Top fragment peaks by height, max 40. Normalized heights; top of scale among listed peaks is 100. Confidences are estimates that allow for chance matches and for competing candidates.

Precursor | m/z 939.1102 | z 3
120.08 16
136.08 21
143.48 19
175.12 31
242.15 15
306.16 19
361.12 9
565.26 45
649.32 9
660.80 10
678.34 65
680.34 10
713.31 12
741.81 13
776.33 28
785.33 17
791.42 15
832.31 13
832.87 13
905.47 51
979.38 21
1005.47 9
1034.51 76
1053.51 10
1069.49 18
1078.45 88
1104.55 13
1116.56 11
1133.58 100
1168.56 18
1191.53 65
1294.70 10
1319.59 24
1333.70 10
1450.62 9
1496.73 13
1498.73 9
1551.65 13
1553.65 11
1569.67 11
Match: ADYEDHTFVLQM[Dioxidation]SIVENIIC[Carbamidomethyl]VMR
Confidence in the match: fairly confident
Other candidates: none
Elemental formula: C121H191N31O40S3
Share of listed intensity explained: 83%
Protein match: Condensin complex subunit capg-1 (capg-1, G5EFJ4)
Taxon: Caenorhabditis elegans
Peak labels: 175.12 is y1 | 306.16 is y2 | 565.26 is y4 | 678.34 is y5 | 791.42 is y6 | 905.47 is y7 | 1034.51 is y8 | 1133.58 is y9 | 1333.70 is y11 | 1496.73 is y12 | 832.31 is b7 | 979.38 is b8 | 1078.45 is b9 | 1191.53 is b10 | 1319.59 is b11 | 741.81 is b12²⁺ | 785.33 is b13²⁺ | 1069.49 is b18²⁺ | 1116.56 is y9-NH3 | 1551.65 is b13-H2O | 776.33 is b13-H2O²⁺ | 832.87 is b14-H2O²⁺ | 242.15 is int LQ | 120.08 is F immonium | 136.08 is Y immonium

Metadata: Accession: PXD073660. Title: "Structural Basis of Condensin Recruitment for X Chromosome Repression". Sample origin: Caenorhabditis elegans. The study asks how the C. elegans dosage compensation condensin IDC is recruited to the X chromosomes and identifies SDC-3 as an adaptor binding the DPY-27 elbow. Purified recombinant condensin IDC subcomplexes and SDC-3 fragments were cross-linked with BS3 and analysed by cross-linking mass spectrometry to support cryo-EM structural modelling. The sample: treatment: BS3 cross-linking; dose: 0.5 mM BS3; extract: in-gel trypsin digest of cross-linked bands. Proteins were cut into peptides with trypsin. Note that the instrument was Orbitrap Ascend.